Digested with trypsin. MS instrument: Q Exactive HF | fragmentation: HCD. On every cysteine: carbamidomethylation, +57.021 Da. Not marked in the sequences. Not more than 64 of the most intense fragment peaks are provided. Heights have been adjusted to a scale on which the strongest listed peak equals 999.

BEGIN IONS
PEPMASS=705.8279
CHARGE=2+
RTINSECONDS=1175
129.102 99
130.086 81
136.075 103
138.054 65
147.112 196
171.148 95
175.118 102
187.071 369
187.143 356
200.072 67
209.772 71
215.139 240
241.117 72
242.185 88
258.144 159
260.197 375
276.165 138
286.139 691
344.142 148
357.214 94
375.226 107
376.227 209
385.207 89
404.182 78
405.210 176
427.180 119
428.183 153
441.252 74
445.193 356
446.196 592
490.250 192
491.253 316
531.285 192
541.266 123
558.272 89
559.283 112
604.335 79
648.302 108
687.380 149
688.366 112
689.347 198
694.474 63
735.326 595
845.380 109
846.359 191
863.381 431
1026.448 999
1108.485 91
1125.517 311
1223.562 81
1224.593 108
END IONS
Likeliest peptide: GEVVYQSQDETR
Conf.: very high
Mods: none
Elemental formula: C58H91N17O24
Precursor mass error: -0.7 ppm
Explained intensity: 48%
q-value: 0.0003
Observed mass: 1409.641 Da
Order taken from the database: G1-E2, Q8-D9
Fragment ions: 136.075 imm(Y), 175.118 y1, 187.071 b2, 258.144 a3, 276.165 y2, 286.139 b3, 357.214 a4, 385.207 b4, 405.210 y3, 648.302 y5, 735.326 y6, 845.380 y7-H2O, 846.359 y7-NH3, 863.381 y7, 1026.448 y8, 1108.485 y9-NH3, 1125.517 y9, 1224.593 y10